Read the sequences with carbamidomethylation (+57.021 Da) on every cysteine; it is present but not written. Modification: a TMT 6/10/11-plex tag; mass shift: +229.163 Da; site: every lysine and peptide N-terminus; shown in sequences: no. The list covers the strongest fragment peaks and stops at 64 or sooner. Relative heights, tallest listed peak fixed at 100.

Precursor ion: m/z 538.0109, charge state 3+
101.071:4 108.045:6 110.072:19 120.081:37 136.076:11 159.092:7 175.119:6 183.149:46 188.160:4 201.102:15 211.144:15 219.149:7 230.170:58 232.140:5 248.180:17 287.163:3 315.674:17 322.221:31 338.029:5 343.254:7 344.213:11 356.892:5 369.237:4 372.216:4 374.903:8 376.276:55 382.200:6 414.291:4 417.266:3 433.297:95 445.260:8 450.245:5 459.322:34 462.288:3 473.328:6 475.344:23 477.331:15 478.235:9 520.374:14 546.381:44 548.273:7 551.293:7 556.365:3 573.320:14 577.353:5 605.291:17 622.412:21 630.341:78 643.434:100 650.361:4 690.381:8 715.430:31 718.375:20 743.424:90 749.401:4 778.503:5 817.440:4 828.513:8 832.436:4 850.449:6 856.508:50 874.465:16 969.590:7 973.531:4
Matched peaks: imm(Q) at 101.071, internal LP-CO at 183.149, internal LP at 211.144, tag ion at 230.170, y4^2+ at 322.221, b1 at 344.213, y1 at 376.276, a2 at 417.266, y2 at 433.297, b2 at 445.260, y3 at 546.381, b3 at 573.320, b4 at 630.341, y4 at 643.434, a5 at 715.430, b5 at 743.424, a6 at 828.513, b6 at 856.508, b7 at 969.590
Best match: NTQGLLLPLGK 0.99
Mass error: -1.0 ppm; Backbone bonds with an ion: 10 of 10; Species: Mus musculus

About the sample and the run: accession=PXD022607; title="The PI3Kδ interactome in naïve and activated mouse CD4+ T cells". The sample is from Mus musculus. Sample conditions: material: CD4+ T cell blasts; extract: streptavidin affinity purification; mixed: p110δ-AviTag vs control pull-down, unstimulated vs TCR-stimulated. Proteins were subjected to digestion with trypsin. The fragmentation method was HCD, and the measurements were made on Q Exactive Plus.